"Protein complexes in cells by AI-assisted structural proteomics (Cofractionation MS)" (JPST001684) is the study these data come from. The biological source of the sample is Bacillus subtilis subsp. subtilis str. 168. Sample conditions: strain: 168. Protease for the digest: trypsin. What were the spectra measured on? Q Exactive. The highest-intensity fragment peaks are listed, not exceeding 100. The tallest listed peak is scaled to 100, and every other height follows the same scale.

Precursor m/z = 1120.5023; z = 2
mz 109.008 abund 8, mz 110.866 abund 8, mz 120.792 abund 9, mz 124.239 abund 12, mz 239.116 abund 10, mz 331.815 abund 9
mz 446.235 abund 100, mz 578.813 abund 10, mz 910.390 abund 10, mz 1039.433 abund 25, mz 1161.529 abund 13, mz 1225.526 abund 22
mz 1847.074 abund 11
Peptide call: GLGEMNATQLWETTM(+15.99)DPSSR 60%
Peak identities: 446.235 [y4]; 910.390 [y8]; 1039.433 [y9]; 1225.526 [y10]